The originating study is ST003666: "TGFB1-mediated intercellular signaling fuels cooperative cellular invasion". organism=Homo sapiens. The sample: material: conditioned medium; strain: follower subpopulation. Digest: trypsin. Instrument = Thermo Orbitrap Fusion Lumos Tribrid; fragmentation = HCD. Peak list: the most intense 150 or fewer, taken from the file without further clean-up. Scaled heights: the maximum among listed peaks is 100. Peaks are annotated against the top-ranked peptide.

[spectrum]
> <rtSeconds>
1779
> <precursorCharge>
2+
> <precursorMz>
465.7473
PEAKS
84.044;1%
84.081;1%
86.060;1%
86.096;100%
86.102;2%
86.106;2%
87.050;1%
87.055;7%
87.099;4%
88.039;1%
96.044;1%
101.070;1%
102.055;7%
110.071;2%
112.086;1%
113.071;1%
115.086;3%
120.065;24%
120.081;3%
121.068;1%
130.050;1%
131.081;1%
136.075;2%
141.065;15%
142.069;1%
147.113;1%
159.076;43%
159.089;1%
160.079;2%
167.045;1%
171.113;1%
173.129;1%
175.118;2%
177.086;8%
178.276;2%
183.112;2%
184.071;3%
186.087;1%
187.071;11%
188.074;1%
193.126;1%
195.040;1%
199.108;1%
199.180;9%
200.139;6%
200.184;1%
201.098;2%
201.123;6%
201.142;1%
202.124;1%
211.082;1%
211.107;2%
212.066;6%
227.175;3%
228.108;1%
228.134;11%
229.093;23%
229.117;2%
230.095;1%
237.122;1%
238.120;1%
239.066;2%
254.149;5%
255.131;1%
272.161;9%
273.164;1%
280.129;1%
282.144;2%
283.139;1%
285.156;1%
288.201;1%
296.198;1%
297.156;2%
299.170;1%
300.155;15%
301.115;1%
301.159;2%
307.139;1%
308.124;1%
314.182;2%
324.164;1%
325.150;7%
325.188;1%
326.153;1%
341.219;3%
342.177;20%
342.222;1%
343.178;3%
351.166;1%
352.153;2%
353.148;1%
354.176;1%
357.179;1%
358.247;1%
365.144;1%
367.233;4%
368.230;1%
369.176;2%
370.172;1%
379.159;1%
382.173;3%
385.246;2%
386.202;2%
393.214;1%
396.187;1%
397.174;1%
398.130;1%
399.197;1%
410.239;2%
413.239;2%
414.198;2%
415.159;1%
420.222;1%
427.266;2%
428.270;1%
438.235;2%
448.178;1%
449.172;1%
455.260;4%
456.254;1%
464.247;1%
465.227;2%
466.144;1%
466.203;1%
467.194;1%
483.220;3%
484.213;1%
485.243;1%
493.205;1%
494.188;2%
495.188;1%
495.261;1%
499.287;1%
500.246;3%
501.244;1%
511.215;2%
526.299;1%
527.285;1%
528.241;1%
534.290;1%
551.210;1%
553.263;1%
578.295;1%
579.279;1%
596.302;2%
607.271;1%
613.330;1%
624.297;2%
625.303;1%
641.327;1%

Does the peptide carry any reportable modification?
Nope.

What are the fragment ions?
imm. L/I at 86.096 | imm. N at 87.055 | imm. D at 88.039 | y1-H2O+ at 102.055 | y1+ at 120.065 | y1+ 13C at 121.068 | a2+ at 159.076 | a2+ 13C at 160.079 | internal LG at 171.113 | y2+ at 177.086 | b2+ at 187.071 | b2+ 13C at 188.074 | internal LI-CO at 199.180 | internal IN-CO at 200.139 | internal LI-CO 13C at 200.184 | internal NN-CO at 201.098 | internal DL-CO at 201.123 | internal DL-CO 13C at 202.124 | internal LI at 227.175 | internal IN at 228.134 | internal NN at 229.093 | internal DL at 229.117 | internal NN 13C at 230.095 | a3+ at 272.161 | a3+ 13C at 273.164 | b3-H2O+ at 282.144 | internal NLG at 285.156 | b3+ at 300.155 | b3+ 13C at 301.159 | internal LIN at 341.219 | internal INN at 342.177 | internal LIN 13C at 342.222 | internal INN 13C at 343.178 | a4+ at 385.246 | y4-H2O+ at 386.202 | internal NNLG at 399.197 | b4+ at 413.239 | internal LINN at 455.260 | a5+ at 499.287 | y5-H2O+ at 500.246 | b5+ at 527.285 | y6-H2O+ at 613.330 | b6-NH3+ at 624.297 | b6-NH3+ 13C at 625.303 | b6+ at 641.327

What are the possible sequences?
ADLINNLGT
P(correct): 99%

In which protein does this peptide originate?
Heat shock protein HSP 90-alpha A2 (HSP90AA2P, Q14568), residues 101 to 109 (shared; other genes: 4).